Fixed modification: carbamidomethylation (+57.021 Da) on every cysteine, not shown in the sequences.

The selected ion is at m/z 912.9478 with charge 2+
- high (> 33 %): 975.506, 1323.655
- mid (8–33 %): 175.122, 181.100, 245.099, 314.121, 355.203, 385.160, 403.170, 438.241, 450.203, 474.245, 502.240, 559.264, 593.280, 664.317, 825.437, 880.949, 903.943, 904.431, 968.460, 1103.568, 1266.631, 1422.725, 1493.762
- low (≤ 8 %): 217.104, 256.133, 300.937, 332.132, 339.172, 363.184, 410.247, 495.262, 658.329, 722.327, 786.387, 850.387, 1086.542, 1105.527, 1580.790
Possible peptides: {"M[+15.9949]PSAVGYQPTLATEMGR": "99%"}
Modifications: oxidation on M1 | Explained intensity: 88% | Bonds covered: 11 of 16 | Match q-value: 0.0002 | Measured neutral mass: 1823.881 Da | Stretches of unproven order: M1-P2, P9-L11, T13-E14, M15-G16
Ions assigned:
y1 175.122
b2-CH4SO 181.100
a2 217.104
b2 245.099
PSA internal 256.133
b3-H2O 314.121
b3 332.132
b4-CH4SO 339.172
PSAV internal 355.203
y3 363.184
b4-H2O 385.160
b4 403.170
b5-CH4SO 438.241
a5 474.245
b6-CH4SO 495.262
b5 502.240
b6 559.264
y5 593.280
b7-CH4SO 658.329
y6 664.317
b7 722.327
b8-CH4SO 786.387
b8 850.387
prec-CH4SO^2+ 880.949
prec-H2O^2+ 903.943
prec-NH3^2+ 904.431
y9 975.506
y10-NH3 1086.542
y10 1103.568
y11 1266.631
y12 1323.655
y13 1422.725
y14 1493.762
y15 1580.790

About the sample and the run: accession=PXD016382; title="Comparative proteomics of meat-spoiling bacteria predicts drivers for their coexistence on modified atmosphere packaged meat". Conditions of this sample: material: bacterial cells; medium: meat simulation medium; time: exponential growth phase. The digesting enzyme was trypsin. Fragmentation was carried out by HCD, with Q Exactive HF-X as the instrument.